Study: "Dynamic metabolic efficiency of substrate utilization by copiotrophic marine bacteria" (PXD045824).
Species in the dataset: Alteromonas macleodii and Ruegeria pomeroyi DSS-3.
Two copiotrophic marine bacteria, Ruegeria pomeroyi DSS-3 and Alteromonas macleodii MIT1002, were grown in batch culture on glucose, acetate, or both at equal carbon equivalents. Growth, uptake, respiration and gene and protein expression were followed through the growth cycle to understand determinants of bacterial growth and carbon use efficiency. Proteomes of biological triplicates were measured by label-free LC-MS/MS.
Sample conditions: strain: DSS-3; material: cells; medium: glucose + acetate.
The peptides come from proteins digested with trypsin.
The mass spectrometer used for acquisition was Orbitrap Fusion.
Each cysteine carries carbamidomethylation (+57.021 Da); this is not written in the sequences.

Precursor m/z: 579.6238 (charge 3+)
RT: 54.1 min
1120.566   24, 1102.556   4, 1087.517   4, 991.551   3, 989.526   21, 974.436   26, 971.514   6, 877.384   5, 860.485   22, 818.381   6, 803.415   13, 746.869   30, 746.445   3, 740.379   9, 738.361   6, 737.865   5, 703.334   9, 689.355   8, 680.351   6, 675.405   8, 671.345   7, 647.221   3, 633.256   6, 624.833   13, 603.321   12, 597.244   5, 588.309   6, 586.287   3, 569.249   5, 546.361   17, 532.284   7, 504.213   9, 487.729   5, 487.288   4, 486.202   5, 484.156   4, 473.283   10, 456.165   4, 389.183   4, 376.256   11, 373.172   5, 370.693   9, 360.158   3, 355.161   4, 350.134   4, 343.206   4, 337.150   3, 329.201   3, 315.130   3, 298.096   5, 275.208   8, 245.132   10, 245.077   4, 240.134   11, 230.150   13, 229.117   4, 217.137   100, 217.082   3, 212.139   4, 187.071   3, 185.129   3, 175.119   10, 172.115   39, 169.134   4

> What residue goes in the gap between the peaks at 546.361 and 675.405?
Difference 129.044, in line with glutamate (E) (residue mass 129.043).

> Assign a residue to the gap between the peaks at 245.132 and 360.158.
With a residue mass of 115.027, aspartate (D) matches the gap of 115.026.

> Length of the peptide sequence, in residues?
The peptide is 16 residues long.

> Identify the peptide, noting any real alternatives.
MIDEKMEGGAEGLTKK [almost certain]

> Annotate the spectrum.
mz,ion
217.14,a2
746.87,y14++
1120.57,y11
860.49,y9
989.53,y10
546.36,y5
230.15,int TK
624.83,y12++
803.42,y15++
376.26,y3
245.13,b2
504.21,int DEKM
689.36,y13++
675.41,y6
275.21,y2
680.35,y13-H2O++
738.36,y14-NH3++
971.51,y10-H2O
877.38,b7
737.87,y14-H2O++
373.17,int DEK
229.12,int ID
355.16,int DEK-H2O
212.14,int TK-H2O
245.08,int DE
1102.56,y11-H2O
389.18,int EKM
360.16,b3
217.08,int DE-CO
315.13,int EGGA
746.45,y7
329.20,y6-H2O++
187.07,int EG